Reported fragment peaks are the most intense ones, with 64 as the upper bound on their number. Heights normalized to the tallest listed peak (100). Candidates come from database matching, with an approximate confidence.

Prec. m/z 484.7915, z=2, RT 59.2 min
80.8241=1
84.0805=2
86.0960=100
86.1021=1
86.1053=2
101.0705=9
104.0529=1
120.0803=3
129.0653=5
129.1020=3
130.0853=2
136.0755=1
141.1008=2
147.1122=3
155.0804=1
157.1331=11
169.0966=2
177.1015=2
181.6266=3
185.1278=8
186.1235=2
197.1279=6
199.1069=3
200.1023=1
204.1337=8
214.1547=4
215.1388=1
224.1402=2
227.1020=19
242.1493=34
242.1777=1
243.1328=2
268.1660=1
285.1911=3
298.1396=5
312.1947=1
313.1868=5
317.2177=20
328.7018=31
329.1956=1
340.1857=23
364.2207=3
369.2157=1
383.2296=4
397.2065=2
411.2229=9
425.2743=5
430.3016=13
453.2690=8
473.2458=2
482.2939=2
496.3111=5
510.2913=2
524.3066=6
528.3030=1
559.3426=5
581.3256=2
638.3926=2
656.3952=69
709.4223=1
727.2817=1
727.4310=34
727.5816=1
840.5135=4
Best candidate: GAIAPEILGK
P(correct): 0.99
Formula: C44H77N11O13 | Calculated mass: 967.5702 Da | Mass error: -1.8 ppm | Backbone bonds with an ion: 8 of 9 | Peptide ends: one end was not made by the enzyme
Fragment ions: y1 (147.1122); y2 (204.1337); y3 (317.2177); y4 (430.3016); y5 (559.3426); y6 (656.3952); y6++ (328.7018); y7 (727.4310); y7++ (364.2207); y8 (840.5135); b2 (129.0653); b3 (242.1493); b4 (313.1868); y1-H2O (129.1020); y1-NH3 (130.0853); y2-H2O (186.1235); y6-H2O (638.3926); y7-H2O (709.4223); b3-H2O (224.1402); a2 (101.0705); a3 (214.1547); a4 (285.1911); internal AP-CO (141.1008); internal AI-CO (157.1331); internal AP (169.0966); internal AI (185.1278); internal PE-CO (199.1069); internal EI-CO (215.1388); internal PE (227.1020); internal EI (243.1328); internal APE (298.1396); internal PEI (340.1857); internal IAPE (411.2229); internal PEIL (453.2690); internal PEILG (510.2913); immonium K-NH3 (84.0805); immonium L/I (86.0960)

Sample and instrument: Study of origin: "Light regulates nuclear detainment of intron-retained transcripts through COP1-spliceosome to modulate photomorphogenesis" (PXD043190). The sample is from Arabidopsis thaliana. Sample details: genotype: DCS2 overexpression (YFP tag); treatment: immunoprecipitation bait DCS2 (YFP tag). Digestion enzyme: trypsin. Recorded with HCD fragmentation (instrument: Orbitrap Fusion).